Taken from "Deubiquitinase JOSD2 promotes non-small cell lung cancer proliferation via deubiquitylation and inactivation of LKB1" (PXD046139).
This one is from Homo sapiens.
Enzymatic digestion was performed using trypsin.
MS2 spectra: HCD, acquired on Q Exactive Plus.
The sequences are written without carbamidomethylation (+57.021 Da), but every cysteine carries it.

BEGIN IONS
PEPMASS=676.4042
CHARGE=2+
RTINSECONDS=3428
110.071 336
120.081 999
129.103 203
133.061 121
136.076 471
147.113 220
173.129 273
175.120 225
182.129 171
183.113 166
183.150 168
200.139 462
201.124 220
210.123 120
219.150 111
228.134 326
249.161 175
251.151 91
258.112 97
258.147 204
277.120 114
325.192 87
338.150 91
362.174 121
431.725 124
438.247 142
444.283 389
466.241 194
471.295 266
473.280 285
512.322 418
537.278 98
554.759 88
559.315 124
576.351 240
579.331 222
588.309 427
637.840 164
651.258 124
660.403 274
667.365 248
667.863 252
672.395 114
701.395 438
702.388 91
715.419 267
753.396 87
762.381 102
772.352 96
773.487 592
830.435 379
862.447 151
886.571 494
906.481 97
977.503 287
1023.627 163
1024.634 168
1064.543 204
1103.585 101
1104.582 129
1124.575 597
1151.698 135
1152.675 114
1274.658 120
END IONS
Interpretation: SIGAHLLTLLSAR
Estimated probability: 99%
Modified residues: none; Monoisotopic mass: 1350.7983 Da; Precursor mass error: -3.3 ppm; Intensity explained: 31%; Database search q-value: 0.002; From protein: Insulin receptor substrate 4 (IRS4, O14654); Protein positions: 346-358; Species: Homo sapiens; Observed mass: 1350.794 Da; Peptide ends: one end was not made by the enzyme; Residues the ladder does not order: S1-I2, T8-A12
Peak assignments: y1 at 175.12 | y6 at 660.40 | y7 at 773.49 | y8 at 886.57 | y9 at 1023.63 | y9^2+ at 512.32 | y11 at 1151.70 | y11^2+ at 576.35 | b2 at 201.12 | b3 at 258.15 | b5 at 466.24 | b6 at 579.33 | b2-H2O at 183.11 | a2 at 173.13 | a5 at 438.25 | imm. H at 110.07 | y9 iso1 at 1024.63